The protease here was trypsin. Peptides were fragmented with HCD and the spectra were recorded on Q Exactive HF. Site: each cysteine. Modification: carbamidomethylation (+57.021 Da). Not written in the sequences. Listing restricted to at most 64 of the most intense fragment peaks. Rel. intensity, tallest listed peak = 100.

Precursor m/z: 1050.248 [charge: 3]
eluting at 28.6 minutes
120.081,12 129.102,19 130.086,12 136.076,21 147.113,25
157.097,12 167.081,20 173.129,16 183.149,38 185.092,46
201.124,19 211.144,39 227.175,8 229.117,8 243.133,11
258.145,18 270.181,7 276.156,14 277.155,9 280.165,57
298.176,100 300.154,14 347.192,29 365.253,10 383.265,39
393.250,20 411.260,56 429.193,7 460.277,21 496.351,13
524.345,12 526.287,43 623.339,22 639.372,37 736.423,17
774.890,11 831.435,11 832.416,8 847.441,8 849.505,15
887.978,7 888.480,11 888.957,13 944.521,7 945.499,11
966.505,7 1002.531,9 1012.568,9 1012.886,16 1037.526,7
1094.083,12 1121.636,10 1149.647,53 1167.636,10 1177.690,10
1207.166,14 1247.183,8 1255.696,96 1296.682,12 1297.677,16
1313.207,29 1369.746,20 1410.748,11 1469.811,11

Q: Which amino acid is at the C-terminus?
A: Lysine, symbol K.

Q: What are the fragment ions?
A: 147.113: y1+; 276.156: y2+; 347.192: y3+; 460.277: y4+; 623.339: y5+; 849.505: y7+; 1177.690: y11+; 1149.647: y22++; 1255.696: y24++; 1313.207: y25++; 1369.746: y26++; 1469.811: y28++; 211.144: b2+; 298.176: b3+; 411.260: b4+; 524.345: b5+; 639.372: b6+; 736.423: b7+; 1094.083: b22++; 1207.166: b24++; 129.102: y1-H2O+; 130.086: y1-NH3+; 258.145: y2-H2O+; 1247.183: y24-NH3++; 280.165: b3-H2O+; 393.250: b4-H2O+; 183.149: a2+; 270.181: a3+; 383.265: a4+; 496.351: a5+; 157.097: int. PS-CO; 167.081: int. PS-H2O; 173.129: int. SI-CO; 185.092: int. PS; 201.124: int. SI; 227.175: int. II; 229.117: int. ID; 277.155: int. LY; 526.287: int. PSIID; 120.081: Imm-F; 136.076: Imm-Y

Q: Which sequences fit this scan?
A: IPSIIDPDGPGGRPLPLFESGAILLYLAEK
Confidence: secure, 99%
Next best: none

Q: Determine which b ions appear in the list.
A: b2, b3, b4, b5, b6, b7, b22 and b24.